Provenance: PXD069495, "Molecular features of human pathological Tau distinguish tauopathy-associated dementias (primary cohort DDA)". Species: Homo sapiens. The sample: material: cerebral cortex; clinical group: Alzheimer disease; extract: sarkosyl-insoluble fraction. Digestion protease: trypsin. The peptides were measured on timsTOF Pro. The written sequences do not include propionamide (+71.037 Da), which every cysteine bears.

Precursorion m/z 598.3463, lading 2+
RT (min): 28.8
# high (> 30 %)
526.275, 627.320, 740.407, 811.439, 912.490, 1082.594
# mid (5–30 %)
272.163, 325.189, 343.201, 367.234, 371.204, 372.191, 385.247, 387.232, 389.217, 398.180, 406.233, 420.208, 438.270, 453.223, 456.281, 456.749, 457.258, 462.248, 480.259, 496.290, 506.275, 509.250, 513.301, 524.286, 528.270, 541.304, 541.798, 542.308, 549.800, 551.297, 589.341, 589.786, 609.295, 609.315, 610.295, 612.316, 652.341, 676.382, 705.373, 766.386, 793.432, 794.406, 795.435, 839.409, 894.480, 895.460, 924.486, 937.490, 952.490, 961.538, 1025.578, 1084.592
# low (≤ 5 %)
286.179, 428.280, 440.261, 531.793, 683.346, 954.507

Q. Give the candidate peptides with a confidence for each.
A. IGITAITHQNK
Match confidence: confident, 99%

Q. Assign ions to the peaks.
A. 367.234 [b4-18] | 371.204 [y3-18] | 372.191 [y3-17] | 385.247 [b4] | 389.217 [y3] | 438.270 [b5-18] | 456.281 [b5] | 456.749 [y8(2+)] | 480.259 [int(ITHQ)] | 509.250 [y4-17] | 526.275 [y4] | 541.798 [y10(2+)] | 589.341 [precursor-18(2+)] | 609.315 [y5-18] | 610.295 [y5-17] | 627.320 [y5] | 740.407 [y6] | 793.432 [y7-18] | 794.406 [y7-17] | 811.439 [y7] | 894.480 [y8-18] | 895.460 [y8-17] | 912.490 [y8] | 1025.578 [y9] | 1082.594 [y10]

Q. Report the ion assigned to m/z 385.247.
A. The peak at m/z 385.247 belongs to b4, i.e. the first 4 residues (IGIT), charge 1+.

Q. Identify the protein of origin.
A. Ephrin type-A receptor 4 (EPHA4, P54764), residues 954 to 964.